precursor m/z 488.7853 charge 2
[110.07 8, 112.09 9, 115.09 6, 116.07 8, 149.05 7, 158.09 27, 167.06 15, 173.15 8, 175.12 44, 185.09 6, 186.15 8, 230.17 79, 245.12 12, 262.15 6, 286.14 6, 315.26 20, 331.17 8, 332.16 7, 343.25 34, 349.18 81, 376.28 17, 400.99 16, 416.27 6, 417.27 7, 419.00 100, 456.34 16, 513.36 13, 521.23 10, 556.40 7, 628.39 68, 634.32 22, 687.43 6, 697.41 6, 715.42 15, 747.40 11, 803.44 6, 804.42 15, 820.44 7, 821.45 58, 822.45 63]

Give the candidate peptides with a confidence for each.
[+229.1629]-LLGN[+0.9840]SSR
Est. probability: 0.99

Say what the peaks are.
349.18 y3, 230.17 cleaved tag, 628.39 b4, 175.12 y1, 343.25 b1, 158.09 y1-NH3, 634.32 y6, 315.26 a1, 456.34 b2, 715.42 b5, 513.36 b3, 245.12 y2-NH3, 521.23 y5, 112.09 Imm-R-NH3, 331.17 y3-H2O, 332.16 y3-NH3, 687.43 a5, 262.15 y2, 697.41 b5-H2O, 286.14 LGN[+0.9840] internal

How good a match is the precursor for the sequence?
The computed m/z is 488.7849; the error is therefore +0.9 ppm.

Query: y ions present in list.
y1, y2, y3, y5 and y6.